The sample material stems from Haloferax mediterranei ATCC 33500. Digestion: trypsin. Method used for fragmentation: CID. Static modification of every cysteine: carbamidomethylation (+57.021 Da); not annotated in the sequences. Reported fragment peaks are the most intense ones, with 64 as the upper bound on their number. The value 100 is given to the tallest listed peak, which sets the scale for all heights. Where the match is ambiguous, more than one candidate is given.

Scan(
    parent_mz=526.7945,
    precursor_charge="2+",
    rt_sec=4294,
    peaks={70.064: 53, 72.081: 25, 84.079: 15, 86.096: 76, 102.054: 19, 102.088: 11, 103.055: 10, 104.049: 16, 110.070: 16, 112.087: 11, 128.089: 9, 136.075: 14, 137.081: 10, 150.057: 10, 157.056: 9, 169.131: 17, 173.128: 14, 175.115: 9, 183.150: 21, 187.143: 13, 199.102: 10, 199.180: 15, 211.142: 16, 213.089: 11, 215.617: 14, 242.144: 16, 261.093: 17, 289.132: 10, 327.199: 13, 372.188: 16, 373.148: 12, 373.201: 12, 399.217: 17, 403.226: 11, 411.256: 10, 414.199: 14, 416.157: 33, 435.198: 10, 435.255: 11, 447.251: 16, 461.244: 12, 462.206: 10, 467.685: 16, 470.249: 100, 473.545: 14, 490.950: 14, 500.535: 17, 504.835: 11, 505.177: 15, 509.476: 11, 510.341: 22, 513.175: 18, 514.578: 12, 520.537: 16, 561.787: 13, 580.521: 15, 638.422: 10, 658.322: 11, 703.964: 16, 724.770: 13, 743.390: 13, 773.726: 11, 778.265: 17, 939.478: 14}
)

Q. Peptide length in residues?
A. Residue count: 9.

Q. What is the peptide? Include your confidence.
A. LPVTLIHEM - 98%

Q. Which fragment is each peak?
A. y1 at 150.057, y3 at 416.157, y6++ at 372.188, y8 at 939.478, y8++ at 470.249, b2 at 211.142, b4 at 411.256, y8-H2O++ at 461.244, a2 at 183.150, immonium P at 70.064, immonium V at 72.081, immonium L/I at 86.096, immonium E at 102.054, immonium H at 110.070

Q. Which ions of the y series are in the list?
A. y1, y3, y6 and y8.

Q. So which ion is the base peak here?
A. The signal at m/z 470.249 corresponds to y8++, namely the last 8 residues (PVTLIHEM), charge 2+.

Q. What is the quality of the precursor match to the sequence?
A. The computed m/z is 526.7941; the error is therefore +0.8 ppm.